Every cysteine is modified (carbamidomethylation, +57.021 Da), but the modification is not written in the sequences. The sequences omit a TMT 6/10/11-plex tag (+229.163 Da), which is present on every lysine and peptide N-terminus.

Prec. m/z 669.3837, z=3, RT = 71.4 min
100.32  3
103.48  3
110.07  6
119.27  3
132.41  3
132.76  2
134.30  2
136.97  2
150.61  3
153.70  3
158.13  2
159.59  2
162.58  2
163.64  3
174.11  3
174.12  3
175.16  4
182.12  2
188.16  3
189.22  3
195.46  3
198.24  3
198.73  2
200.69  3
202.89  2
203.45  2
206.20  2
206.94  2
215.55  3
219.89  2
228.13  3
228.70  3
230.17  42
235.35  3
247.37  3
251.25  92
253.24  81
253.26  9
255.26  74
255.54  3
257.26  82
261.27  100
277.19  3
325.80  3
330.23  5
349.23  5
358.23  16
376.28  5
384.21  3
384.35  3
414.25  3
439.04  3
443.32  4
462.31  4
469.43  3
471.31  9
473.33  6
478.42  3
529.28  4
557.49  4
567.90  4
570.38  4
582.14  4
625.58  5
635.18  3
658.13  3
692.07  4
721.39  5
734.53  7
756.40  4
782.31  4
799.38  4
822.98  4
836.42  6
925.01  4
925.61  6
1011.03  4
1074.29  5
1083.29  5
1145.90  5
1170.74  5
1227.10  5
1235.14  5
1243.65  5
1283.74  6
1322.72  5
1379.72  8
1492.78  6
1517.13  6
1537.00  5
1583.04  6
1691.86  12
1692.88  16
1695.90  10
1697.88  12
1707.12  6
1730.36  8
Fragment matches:
mz,ion
230.17,tag ion
330.23,a(1)
358.23,b(1)
376.28,y(1)
443.32,a(2)
471.31,b(2)
570.38,b(3)
721.39,y(4)
836.42,y(5)
1170.74,b(6)
1322.72,y(7)
Leading candidate: QIVNEKDEESK
Match probability: 90%
Chemical formula: C78[13C]12H151N18[15N]3O29
Theoretical neutral mass: 2005.1300 Da
Precursor mass error: -0.4 ppm
Share of listed intensity explained: 12%
Cleavages seen: 7 of 10
Protein: Formin-like protein (MGAL_10B018585, A0A8B6D545)
Residues: 543-553
Measured neutral mass: 2005.129 Da
Stretches of unproven order: E5-K6, E8-S10

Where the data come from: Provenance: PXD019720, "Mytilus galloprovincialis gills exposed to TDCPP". Taxonomy: Mytilus galloprovincialis. Recorded for this sample: run type: fraction series; material: gills; mixed conditions: control, solvent control (acetone) and TDCPP 10 µg/L at 7 and 28 days; extract: high pH reversed-phase peptide fraction; fraction: fraction 3. Proteolytic enzyme: trypsin. Data acquired on LTQ Orbitrap Elite.